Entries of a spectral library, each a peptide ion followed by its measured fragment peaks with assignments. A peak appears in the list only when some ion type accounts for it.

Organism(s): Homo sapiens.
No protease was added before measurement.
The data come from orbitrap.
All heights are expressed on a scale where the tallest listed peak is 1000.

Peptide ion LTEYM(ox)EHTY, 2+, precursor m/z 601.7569
84.044  66 (imm(E-18)); 86.097  1000 (imm(L/I)); 102.055  110 (imm(E)); 110.071  105 (imm(H));
136.076  278 (imm(Y)); 182.081  110 (y1); 187.144  507 (a2); 197.129  298 (b2-18);
203.102  91 (internal TE-28); 213.086  60 (internal TE-18); 215.139  249 (b2); 231.097  89 (internal TE);
239.113  67 (internal HT); 265.118  28 (y2-18); 267.107  59 (internal EH); 283.128  63 (y2);
326.172  104 (b3-18); 402.177  103 (y3-18); 420.188  188 (y3); 531.218  72 (y4-18);
549.222  99 (y4); 577.206  73 (internal YM(ox)EH); 678.259  135 (y5-18); 696.262  190 (y5);
795.326  94 (y6-64); 841.318  72 (y6-18); 859.324  408 (y6); 924.374  173 (y7-64);
970.355  145 (y7-18); 988.370  271 (y7); 1025.412  100 (y8-64); 1071.404  40 (y8-18);
1089.411  154 (y8)
Assignment confidence: 0.99

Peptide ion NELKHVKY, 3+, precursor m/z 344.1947
72.080  162 (imm(V)); 84.045  472 (imm(E-18)); 84.082  624 (imm(K-17)); 86.097  1000 (imm(L/I));
87.056  318 (a1); 102.056  297 (imm(E)); 110.072  662 (imm(H)); 136.076  846 (imm(Y));
182.082  265 (y1); 209.140  79 (internal HV-28); 216.099  72 (a2); 228.171  82 (internal VK);
237.135  171 (internal HV); 242.189  24 (internal LK); 273.656  42 (y4(2+)); 293.151  44 (y2-17);
310.177  230 (y2); 337.706  27 (y5(2+)); 365.231  86 (internal KHV); 394.244  92 (y6(2+));
409.246  68 (y3); 449.762  77 (y7-18(2+)); 546.305  148 (y4); 674.396  26 (y5);
787.490  30 (y6)
Assignment confidence: 0.99

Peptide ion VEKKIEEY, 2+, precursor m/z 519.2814
72.080  1000 (imm(V)); 84.045  37 (imm(E-18)); 84.082  277 (imm(K-17)); 86.097  207 (imm(L/I));
102.056  138 (imm(E)); 136.076  390 (imm(Y)); 182.082  499 (y1); 201.124  592 (a2);
229.119  255 (b2); 293.113  231 (y2-18); 370.281  45 (internal KKI); 485.303  37 (b4);
499.326  99 (internal EKKI); 580.385  35 (b5-18); 598.391  44 (b5); 681.348  147 (y5);
727.435  99 (b6); 809.439  454 (y6); 856.485  85 (b7); 920.471  124 (y7-18);
938.490  189 (y7); 1037.557  343 (p)
Assignment confidence: 0.99

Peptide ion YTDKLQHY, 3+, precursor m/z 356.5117
74.060  49 (imm(T)); 84.046  35 (imm(Q-17)); 84.082  136 (imm(K-17)); 86.097  135 (imm(L/I));
88.040  17 (imm(D)); 110.072  138 (imm(H)); 136.076  1000 (imm(Y)); 182.082  93 (y1);
189.088  28 (internal TD-28); 217.082  26 (internal TD); 237.124  17 (a2); 244.132  10 (internal DK);
301.130  12 (y2-18); 319.140  93 (y2); 379.211  17 (internal LQH); 402.208  19 (y6(2+));
429.190  20 (y3-18); 430.173  30 (y3-17); 447.200  17 (y3); 452.733  17 (y7(2+));
507.309  19 (internal KLQH); 560.285  49 (y4); 688.373  40 (y5)
Assignment confidence: 0.99

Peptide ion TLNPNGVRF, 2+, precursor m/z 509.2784
72.082  29 (imm(V)); 86.097  427 (imm(L/I)); 87.056  139 (imm(N)); 120.081  88 (imm(F));
166.086  32 (y1); 187.144  801 (a2); 212.103  28 (internal NP); 215.139  278 (b2);
228.134  15 (internal LN); 322.187  40 (y2); 329.181  41 (b3); 393.698  13 (y7-17(2+));
478.278  61 (y4); 575.293  27 (y5-17); 592.319  66 (y5); 672.345  50 (y6-17);
689.371  1000 (y6); 786.384  42 (y7-17); 803.414  613 (y7)
Assignment confidence: 0.99